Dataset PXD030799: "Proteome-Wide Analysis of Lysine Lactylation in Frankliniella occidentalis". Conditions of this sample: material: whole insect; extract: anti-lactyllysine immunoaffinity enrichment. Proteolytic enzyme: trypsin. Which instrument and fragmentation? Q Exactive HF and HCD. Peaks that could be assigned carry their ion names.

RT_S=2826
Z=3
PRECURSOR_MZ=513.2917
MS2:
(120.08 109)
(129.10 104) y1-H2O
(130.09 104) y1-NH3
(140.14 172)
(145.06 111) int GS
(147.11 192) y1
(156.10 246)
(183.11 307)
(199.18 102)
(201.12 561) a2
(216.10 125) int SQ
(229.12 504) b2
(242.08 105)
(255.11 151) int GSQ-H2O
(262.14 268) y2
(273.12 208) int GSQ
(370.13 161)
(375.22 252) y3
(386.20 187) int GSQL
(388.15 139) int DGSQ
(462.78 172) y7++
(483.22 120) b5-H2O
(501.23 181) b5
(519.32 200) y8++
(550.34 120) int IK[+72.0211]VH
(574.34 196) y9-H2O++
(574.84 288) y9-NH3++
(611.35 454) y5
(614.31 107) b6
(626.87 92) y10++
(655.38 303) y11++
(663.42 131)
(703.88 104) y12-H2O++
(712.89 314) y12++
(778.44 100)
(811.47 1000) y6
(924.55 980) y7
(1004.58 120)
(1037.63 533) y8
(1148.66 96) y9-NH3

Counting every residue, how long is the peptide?
13 residues long.

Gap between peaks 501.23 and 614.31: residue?
The interval measures 113.08 and matches leucine or isoleucine (L/I), residue mass 113.08.

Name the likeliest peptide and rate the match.
1. LDGSQLIK[+72.0211]VHLDK	90%

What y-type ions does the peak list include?
y1, y2, y3, y5, y6, y7, y8, y10, y11 and y12.

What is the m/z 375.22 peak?
m/z: 375.22 | Ion: y3 | Description: the last 3 residues (LDK), charge 1+

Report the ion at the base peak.
m/z 811.47 is identified as y6, representing the last 6 residues (KVHLDK), charge 1+.